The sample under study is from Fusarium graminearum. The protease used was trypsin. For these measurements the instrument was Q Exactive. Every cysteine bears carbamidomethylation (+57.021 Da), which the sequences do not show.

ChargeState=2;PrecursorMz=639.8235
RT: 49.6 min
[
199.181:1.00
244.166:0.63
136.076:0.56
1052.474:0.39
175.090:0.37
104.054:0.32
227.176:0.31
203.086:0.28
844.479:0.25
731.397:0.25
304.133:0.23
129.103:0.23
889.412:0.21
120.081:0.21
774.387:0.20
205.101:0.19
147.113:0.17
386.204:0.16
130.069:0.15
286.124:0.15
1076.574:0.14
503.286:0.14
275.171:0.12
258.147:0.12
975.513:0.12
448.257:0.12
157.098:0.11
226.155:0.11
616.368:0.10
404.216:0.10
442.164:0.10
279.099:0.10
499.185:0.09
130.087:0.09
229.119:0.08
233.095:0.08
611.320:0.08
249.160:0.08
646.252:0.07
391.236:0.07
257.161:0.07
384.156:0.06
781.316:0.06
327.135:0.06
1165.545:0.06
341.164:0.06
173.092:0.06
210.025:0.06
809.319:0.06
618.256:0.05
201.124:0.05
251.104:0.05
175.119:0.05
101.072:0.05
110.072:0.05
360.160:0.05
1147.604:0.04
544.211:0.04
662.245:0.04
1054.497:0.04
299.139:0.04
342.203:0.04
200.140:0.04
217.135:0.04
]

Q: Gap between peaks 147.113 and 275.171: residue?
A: The residue mass of glutamine (Q) is 128.059, which matches the gap of 128.058.

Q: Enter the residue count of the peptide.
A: 11 residues.

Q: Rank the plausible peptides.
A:
1. MATMLDIVEQK (99%)

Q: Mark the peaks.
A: y1 147.113; y2 275.171; y3 404.216; y4 503.286; y5 616.368; y6 731.397; y7 844.479; y8 975.513; y9 1076.574; y10 1147.604; b2 203.086; b3 304.133; y1-H2O 129.103; y1-NH3 130.087; y2-H2O 257.161; y2-NH3 258.147; y3-H2O 386.204; b3-H2O 286.124; a2 175.090; LDI internal 342.203; MLD internal 360.160; imm Q 101.072; imm M 104.054

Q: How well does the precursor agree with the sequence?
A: The theoretical m/z is 639.8252, which gives an error of -2.7 ppm.